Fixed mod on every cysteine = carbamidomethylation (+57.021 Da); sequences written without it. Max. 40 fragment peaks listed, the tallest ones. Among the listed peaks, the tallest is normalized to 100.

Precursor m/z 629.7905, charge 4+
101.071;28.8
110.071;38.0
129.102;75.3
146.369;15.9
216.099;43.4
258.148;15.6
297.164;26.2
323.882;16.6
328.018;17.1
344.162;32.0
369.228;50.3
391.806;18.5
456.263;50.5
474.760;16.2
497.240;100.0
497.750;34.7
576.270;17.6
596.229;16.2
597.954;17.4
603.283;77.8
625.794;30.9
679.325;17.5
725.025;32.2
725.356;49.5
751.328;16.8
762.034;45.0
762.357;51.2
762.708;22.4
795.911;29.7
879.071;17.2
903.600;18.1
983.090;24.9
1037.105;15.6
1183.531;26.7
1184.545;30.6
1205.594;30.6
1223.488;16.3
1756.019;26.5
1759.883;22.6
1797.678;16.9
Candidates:
1. SQQHSETQGAEKPDPESSHSPPR, fairly confident, 90%
Chemical formula: C102H158N34O41
Monoisotopic mass: 2515.1324 Da
Mass error: +0.2 ppm
Explained intensity: 43%
Backbone bonds with an ion: 9 of 22
Species: Homo sapiens
Order not fixed by the main ion series: S1-Q2, S5-E11, P13-D14, P15-S18, P21-R23
Peak labels: 101.071 = Q immonium, 110.071 = H immonium, 216.099 = b2, 297.164 = y5^2+, 344.162 = b3, 369.228 = y3, 456.263 = y4, 497.240 = y9^2+, 603.283 = y11^2+, 679.325 = y19^3+, 762.357 = b14^2+, 1183.531 = b11

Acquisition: Species: Homo sapiens. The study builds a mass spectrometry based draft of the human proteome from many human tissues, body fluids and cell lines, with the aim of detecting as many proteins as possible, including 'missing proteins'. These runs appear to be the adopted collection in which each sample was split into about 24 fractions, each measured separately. The technique used to fragment the peptides was HCD.